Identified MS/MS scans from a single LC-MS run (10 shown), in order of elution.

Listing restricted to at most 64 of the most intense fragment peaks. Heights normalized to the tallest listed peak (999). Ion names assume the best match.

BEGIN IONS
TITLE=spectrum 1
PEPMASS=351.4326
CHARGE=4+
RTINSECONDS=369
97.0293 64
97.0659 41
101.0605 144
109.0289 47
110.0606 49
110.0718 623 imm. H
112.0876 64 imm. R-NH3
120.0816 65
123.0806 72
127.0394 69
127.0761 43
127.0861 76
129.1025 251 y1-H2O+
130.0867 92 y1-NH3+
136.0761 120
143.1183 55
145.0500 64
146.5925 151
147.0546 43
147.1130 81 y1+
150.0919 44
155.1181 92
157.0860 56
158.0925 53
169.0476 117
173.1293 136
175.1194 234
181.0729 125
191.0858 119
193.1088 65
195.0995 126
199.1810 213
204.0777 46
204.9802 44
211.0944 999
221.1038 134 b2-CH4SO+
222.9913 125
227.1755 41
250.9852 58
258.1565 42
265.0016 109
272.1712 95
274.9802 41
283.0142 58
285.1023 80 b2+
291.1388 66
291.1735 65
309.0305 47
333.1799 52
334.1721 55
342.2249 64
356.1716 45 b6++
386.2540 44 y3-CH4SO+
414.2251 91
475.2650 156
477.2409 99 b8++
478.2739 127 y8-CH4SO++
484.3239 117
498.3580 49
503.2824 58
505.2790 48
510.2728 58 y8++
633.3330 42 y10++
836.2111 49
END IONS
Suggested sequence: HM(+15.99)VGNRIEM(+15.99)RK [very high]
PTMs: oxidation on M2 and oxidation on M9
Elemental formula: C56H99N21O17S2
Monoisotopic mass: 1401.6969 Da
Matched intensity: 26%
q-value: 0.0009
Order not shown by the fragments: G4-R6, I7-E8, M9-R10

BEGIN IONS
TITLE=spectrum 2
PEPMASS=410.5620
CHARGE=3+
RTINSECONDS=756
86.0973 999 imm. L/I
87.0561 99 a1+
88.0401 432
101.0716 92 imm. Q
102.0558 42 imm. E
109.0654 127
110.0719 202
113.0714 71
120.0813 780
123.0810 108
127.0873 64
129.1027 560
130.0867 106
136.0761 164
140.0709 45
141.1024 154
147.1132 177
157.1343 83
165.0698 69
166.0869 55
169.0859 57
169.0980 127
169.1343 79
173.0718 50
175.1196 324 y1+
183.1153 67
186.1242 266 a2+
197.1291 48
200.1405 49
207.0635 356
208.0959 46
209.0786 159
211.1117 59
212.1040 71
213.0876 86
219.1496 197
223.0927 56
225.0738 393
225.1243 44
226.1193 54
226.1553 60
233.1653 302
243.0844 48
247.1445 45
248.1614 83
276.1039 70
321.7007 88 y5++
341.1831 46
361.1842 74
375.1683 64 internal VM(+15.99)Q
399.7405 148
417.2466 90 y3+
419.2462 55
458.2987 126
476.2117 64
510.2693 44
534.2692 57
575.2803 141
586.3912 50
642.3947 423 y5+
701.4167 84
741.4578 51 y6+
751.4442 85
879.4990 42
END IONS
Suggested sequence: NVM(+15.99)QVPKLER [high]
PTMs: oxidation on M3
Elemental formula: C52H92N16O16S
Monoisotopic mass: 1228.6598 Da
Matched intensity: 27%
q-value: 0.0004
Order not shown by the fragments: N1-Q4, P6-K7, L8-E9

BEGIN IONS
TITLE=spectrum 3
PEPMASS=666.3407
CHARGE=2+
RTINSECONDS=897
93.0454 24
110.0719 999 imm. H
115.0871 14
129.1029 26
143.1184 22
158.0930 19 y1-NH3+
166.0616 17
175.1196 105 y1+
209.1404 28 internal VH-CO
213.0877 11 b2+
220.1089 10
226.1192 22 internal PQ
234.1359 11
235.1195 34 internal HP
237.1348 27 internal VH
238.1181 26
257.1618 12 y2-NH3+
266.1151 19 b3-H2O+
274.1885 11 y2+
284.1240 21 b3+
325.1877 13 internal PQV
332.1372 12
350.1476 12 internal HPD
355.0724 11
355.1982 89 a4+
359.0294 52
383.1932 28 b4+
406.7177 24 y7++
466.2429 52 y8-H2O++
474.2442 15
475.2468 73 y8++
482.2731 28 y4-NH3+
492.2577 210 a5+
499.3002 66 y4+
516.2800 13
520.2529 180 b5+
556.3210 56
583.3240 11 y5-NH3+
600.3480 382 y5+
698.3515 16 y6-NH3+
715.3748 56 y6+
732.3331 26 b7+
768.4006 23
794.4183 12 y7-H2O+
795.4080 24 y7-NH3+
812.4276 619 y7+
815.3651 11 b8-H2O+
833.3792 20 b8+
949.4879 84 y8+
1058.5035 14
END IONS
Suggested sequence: (-17.03)-QTAVHPDTPQVR [very high]
PTMs: cyclisation to pyroglutamate on the N-terminus
Elemental formula: C57H90N18O19
Monoisotopic mass: 1330.6630 Da
Matched intensity: 91%
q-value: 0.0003
Order not shown by the fragments: Q1-T2, P9-Q10

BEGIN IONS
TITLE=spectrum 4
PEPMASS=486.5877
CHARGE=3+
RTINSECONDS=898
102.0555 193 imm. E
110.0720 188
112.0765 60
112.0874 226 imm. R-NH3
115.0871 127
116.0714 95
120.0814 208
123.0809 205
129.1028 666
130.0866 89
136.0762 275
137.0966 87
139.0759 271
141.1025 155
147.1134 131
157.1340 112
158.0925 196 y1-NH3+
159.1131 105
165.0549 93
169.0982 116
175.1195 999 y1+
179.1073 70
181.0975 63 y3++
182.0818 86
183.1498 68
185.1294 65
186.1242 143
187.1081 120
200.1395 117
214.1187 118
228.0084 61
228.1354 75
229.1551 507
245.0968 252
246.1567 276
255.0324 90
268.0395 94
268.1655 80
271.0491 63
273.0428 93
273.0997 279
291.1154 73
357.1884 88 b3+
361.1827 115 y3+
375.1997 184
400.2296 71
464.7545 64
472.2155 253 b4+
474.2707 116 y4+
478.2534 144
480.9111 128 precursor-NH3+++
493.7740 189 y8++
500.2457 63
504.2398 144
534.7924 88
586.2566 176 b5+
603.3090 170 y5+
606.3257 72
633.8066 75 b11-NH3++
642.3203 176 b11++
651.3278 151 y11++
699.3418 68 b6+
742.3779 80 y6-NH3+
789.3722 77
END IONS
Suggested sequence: RAEDNLRELADR [very high]
PTMs: none
Elemental formula: C58H100N22O22
Monoisotopic mass: 1456.7383 Da
Matched intensity: 34%
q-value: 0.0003
Order not shown by the fragments: A2-E3, A10-D11

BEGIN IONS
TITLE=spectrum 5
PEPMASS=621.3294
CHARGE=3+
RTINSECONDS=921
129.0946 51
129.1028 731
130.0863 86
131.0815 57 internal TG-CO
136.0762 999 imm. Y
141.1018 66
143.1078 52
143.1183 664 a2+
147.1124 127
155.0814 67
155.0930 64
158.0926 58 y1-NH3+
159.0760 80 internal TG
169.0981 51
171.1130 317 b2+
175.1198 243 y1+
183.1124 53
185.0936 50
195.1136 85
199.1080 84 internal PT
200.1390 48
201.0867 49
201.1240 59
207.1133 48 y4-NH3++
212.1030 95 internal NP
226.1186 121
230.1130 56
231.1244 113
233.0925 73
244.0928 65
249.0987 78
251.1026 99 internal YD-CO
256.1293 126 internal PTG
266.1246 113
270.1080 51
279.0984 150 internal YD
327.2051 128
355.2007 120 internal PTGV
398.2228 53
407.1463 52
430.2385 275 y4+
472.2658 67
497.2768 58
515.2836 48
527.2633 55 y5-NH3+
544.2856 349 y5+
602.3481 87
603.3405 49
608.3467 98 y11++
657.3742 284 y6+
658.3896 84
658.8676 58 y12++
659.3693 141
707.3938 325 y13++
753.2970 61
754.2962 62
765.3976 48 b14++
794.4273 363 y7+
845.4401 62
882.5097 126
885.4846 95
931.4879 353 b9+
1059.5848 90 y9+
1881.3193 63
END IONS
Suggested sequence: GLYDPTGVKHHINPTGR [very high]
PTMs: none
Elemental formula: C82H128N26O24
Monoisotopic mass: 1860.9595 Da
Matched intensity: 61%
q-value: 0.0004
Order not shown by the fragments: G1-L2, Y3-D4, G7-V8, T15-G16

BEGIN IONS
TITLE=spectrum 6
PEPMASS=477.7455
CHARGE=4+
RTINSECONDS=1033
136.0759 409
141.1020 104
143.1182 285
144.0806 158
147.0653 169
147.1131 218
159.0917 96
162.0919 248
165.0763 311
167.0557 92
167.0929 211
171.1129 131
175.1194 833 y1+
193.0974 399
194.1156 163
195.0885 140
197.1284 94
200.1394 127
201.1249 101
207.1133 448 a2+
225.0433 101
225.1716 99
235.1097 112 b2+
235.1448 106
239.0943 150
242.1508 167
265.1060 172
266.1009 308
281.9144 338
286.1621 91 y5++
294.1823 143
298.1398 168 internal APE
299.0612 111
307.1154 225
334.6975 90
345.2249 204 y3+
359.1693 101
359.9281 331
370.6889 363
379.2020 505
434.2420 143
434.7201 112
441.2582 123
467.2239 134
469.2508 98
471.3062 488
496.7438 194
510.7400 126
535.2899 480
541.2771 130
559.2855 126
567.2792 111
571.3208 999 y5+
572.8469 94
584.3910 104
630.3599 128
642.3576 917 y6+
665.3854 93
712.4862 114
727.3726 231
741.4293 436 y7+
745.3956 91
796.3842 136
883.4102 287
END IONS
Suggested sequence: FSGATHGLMAGHVAPEAVR [high]
PTMs: none
Elemental formula: C83H130N26O24S
Monoisotopic mass: 1906.9472 Da
Matched intensity: 29%
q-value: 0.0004
Order not shown by the fragments: F1-S2, G3-H12, P15-E16, A17-V18

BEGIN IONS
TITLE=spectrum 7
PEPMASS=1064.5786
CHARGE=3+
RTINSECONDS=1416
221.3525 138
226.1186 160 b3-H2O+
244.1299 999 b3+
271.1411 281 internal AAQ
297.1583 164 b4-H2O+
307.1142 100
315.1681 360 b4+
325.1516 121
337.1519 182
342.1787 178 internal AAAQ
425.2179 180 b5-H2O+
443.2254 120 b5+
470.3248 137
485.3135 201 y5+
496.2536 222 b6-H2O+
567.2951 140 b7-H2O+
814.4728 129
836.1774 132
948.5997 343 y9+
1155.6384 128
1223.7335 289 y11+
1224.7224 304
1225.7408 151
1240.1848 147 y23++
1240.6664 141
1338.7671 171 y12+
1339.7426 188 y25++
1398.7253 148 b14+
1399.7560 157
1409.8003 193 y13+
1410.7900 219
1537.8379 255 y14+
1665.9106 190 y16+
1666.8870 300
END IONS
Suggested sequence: TAAAQAAQSLKIEDKGAQADQFPRPLPAVAK [high]
PTMs: none
Elemental formula: C140H231N41O44
Monoisotopic mass: 3190.7099 Da
Matched intensity: 68%
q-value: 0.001
Order not shown by the fragments: T1-A3, A7-Q8, S9-D14, G16-A17, Q21-F22, P23-L26, P27-K31

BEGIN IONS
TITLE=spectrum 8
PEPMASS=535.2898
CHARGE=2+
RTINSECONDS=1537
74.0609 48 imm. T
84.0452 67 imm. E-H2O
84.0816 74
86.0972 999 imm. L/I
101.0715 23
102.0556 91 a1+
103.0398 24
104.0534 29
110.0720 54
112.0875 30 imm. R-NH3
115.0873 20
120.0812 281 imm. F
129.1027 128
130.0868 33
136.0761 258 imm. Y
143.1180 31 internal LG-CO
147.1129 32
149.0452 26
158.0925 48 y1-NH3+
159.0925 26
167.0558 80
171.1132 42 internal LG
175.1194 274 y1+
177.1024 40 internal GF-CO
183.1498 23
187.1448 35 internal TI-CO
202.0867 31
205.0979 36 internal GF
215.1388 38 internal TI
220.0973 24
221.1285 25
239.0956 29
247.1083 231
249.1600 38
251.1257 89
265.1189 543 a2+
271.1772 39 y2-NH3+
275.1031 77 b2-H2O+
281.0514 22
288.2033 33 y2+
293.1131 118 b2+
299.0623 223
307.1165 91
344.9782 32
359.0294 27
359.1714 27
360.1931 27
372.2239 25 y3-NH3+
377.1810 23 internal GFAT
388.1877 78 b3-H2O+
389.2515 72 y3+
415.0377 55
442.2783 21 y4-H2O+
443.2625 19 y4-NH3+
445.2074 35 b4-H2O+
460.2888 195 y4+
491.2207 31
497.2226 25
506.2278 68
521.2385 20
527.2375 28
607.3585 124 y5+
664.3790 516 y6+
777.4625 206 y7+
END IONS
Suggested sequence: EYLGFATIR [very high]
PTMs: none
Elemental formula: C50H76N12O14
Monoisotopic mass: 1068.5604 Da
Matched intensity: 72%
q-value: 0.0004
Order not shown by the fragments: E1-Y2

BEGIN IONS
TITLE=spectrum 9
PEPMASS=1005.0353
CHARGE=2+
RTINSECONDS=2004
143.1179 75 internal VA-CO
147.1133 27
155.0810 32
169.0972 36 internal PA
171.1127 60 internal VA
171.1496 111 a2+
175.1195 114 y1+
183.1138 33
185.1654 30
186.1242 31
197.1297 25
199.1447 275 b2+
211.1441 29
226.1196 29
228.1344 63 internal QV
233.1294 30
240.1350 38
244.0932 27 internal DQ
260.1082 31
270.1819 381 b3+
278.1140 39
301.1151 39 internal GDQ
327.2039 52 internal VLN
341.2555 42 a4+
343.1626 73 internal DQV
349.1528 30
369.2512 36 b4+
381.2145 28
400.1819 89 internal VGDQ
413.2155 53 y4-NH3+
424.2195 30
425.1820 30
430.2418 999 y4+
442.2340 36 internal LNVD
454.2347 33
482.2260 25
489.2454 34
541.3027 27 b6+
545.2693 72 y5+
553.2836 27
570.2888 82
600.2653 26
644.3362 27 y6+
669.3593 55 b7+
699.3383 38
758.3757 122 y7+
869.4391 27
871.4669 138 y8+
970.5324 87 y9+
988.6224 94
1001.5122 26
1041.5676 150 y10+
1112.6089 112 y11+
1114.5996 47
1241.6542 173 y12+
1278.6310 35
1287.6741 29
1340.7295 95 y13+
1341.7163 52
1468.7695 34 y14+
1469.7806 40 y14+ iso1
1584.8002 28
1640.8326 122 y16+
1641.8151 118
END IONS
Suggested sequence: VVAVGDQVEAAVLNVDPASR [very high]
PTMs: none
Elemental formula: C86H145N25O30
Monoisotopic mass: 2008.0589 Da
Matched intensity: 76%
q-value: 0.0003
Order not shown by the fragments: G5-D6, P17-S19

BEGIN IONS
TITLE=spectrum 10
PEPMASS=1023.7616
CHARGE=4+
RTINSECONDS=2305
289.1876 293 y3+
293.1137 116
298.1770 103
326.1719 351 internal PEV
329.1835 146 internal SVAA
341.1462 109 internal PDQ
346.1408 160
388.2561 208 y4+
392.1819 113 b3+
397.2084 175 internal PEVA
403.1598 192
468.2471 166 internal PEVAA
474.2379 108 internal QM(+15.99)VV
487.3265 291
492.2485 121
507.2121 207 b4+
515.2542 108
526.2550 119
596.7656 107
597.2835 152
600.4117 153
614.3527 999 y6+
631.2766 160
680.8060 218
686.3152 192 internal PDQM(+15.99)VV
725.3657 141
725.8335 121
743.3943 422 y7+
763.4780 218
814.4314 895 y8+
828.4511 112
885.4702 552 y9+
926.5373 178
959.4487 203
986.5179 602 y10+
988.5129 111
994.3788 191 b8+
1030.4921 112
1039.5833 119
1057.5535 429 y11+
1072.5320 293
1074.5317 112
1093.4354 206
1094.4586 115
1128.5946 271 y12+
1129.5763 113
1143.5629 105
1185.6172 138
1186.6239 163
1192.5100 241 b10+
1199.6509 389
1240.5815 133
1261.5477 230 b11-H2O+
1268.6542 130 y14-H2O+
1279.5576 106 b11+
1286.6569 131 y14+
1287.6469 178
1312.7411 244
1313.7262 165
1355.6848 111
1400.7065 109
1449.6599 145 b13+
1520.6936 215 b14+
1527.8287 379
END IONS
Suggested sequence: YLDDPDQM(+15.99)VVSVAAPM(+15.99)SDAKLEALLTSAAATAAEPEVAAK [high]
PTMs: oxidation on M8 and oxidation on M16
Elemental formula: C176H287N43O64S2
Monoisotopic mass: 4090.9966 Da
Matched intensity: 55%
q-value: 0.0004
Order not shown by the fragments: Y1-D3, P5-M8, V12-A13, P15-T26, S27-A28, P35-E36, A38-K40

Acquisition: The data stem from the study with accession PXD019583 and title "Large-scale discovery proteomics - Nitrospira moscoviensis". Source organism: Nitrospira moscoviensis. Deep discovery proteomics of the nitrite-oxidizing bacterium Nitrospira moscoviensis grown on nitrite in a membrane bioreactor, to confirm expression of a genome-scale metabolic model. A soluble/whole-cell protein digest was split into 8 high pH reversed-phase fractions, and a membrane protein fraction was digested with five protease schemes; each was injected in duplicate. Digested with trypsin. Spectra were acquired on Q Exactive.